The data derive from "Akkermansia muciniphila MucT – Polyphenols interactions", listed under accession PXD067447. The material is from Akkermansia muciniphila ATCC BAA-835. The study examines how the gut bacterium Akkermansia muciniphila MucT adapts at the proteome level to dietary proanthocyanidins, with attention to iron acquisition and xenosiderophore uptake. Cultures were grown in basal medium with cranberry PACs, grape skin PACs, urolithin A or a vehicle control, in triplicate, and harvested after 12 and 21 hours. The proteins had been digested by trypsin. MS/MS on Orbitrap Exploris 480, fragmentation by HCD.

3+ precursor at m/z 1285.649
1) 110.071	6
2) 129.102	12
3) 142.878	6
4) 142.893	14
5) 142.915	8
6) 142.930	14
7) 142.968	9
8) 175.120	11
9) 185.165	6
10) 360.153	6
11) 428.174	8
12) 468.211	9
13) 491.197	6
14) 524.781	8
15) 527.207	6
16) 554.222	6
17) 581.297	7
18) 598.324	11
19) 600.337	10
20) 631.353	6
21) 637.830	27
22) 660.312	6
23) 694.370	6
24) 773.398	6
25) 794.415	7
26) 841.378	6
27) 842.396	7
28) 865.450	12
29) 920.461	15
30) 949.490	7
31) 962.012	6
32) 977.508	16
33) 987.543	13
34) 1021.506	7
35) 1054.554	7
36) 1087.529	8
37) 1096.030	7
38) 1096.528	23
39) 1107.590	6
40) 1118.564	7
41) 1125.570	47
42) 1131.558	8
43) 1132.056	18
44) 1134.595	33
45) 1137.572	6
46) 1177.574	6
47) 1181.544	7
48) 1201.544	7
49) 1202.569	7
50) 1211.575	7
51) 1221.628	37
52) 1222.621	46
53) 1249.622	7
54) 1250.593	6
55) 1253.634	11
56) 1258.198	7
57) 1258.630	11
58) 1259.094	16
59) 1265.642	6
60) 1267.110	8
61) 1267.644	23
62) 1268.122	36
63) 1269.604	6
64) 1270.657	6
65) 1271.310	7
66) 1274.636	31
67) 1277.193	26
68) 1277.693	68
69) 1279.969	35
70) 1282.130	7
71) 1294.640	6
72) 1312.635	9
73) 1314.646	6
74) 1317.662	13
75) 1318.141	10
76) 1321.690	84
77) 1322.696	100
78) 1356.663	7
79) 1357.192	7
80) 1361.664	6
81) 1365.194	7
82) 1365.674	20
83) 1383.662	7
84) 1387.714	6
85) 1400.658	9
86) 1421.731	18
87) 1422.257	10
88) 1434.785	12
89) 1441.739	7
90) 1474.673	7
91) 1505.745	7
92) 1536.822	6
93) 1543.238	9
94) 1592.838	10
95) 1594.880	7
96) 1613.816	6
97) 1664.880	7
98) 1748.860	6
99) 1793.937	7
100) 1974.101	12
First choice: TWTDRIFTLSPGENEWKEAGTLPVPYAYGASAGIR at M+1 40% or TWTDRIFTLSPGEN[Deamidated]EWKEAGTLPVPYAYGASAGIR 35% or something else 25%
Either deamidation, or the instrument picked a heavier isotope.
Precursor neutral mass: 3853.925 Da (M+1 peak)
Fragment matches, taking the likeliest candidate: 175.120 = y1, 527.207 = int(PGENE), 631.353 = y7, 660.312 = b5, 773.398 = b6, 794.415 = y8, 865.450 = y9, 920.461 = b7, 1021.506 = b8, 1087.529 = b18-NH3^2+, 1096.030 = b18^2+, 1096.528 = b18^2+ isotope, 1118.564 = y21^2+, 1125.570 = y11, 1131.558 = b19^2+, 1132.056 = b19^2+ isotope, 1134.595 = b9, 1221.628 = b10, 1222.621 = b10 isotope, 1258.630 = b22-NH3^2+, 1267.110 = b22^2+, 1321.690 = y13, 1322.696 = y13 isotope, 1356.663 = b24-NH3^2+, 1365.194 = b24^2+, 1434.785 = y14, 1592.838 = y16